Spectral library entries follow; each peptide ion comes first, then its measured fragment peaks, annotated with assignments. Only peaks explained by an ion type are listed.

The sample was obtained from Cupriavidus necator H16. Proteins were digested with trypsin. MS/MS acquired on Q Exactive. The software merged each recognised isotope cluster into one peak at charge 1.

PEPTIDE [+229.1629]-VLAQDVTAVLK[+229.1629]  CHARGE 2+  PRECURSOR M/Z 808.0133
• 101.072 / 286 <imm Q>
• 230.171 / 7536 <tag ion>
• 244.094 / 275 <int. QD>
• 301.245 / 2090 <a1>
• 315.131 / 284 <int. AQD>
• 329.240 / 3654 <b1>
• 376.277 / 4024 <y1>
• 414.330 / 263 <a2>
• 442.324 / 2470 <b2>
• 489.362 / 1956 <y2>
• 513.362 / 1418 <b3>
• 588.430 / 933 <y3>
• 641.419 / 714 <b4>
• 659.468 / 765 <y4>
• 756.447 / 2818 <b5>
• 760.515 / 1220 <y5>
• 855.516 / 832 <b6>
• 859.583 / 1177 <y6>
• 956.563 / 918 <b7>
• 974.610 / 653 <y7>
• 1009.587 / 388 <b8-H2O>
• 1027.601 / 972 <b8>
• 1102.670 / 628 <y8>
• 1126.670 / 990 <b9>
• 1173.706 / 887 <y9>
• 1239.754 / 342 <b10>
• 1286.791 / 904 <y10>
• 1615.023 / 10000 <prec>
Reliability: near certain, 99%

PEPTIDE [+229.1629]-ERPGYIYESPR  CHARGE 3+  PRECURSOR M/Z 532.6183
• 102.056 / 425 <imm E>
• 112.088 / 1152 <imm R-NH3>
• 136.076 / 4546 <imm Y>
• 158.093 / 830 <y1-NH3>
• 175.120 / 3127 <y1>
• 230.171 / 3300 <tag ion>
• 255.146 / 1683 <y2-NH3>
• 258.162 / 587 <b2²⁺>
• 272.173 / 517 <y2>
• 488.247 / 805 <y4>
• 498.289 / 711 <b2-NH3>
• 651.310 / 1879 <y5>
• 652.362 / 1544 <b4-NH3>
• 764.395 / 660 <y6>
• 804.459 / 785 <a5>
• 815.425 / 1093 <b5-NH3>
• 832.453 / 381 <b5>
• 917.543 / 1154 <a6>
• 945.532 / 669 <b6>
• 1080.606 / 597 <a7>
• 1081.529 / 783 <y9>
• 1108.601 / 1127 <b7>
• 1209.650 / 1221 <a8>
• 1237.642 / 2333 <b8>
• 1296.680 / 857 <a9>
• 1324.677 / 1058 <b9>
• 1595.840 / 10000 <prec>
Reliability: near certain, 98%

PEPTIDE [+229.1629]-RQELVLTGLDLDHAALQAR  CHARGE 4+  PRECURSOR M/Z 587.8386
• 102.056 / 326 <imm E>
• 110.072 / 4956 <imm H>
• 112.088 / 321 <imm R-NH3>
• 158.093 / 428 <y1-NH3>
• 175.120 / 1703 <y1>
• 230.172 / 2102 <tag ion>
• 484.811 / 437 <b6²⁺>
• 487.301 / 495 <y4>
• 558.339 / 1731 <y5>
• 615.380 / 313 <a3>
• 629.375 / 2281 <y6>
• 643.376 / 754 <b3>
• 756.460 / 764 <b4>
• 766.436 / 1656 <y7>
• 827.534 / 477 <a5>
• 855.530 / 1044 <b5>
• 881.458 / 311 <y8>
• 1069.663 / 453 <b7>
• 1126.682 / 1460 <b8>
• 1239.769 / 387 <b9>
• 1354.794 / 3730 <b10>
• 1582.905 / 2407 <b12>
• 1719.966 / 459 <b13>
• 2348.346 / 10000 <prec>
Reliability: near certain, 99%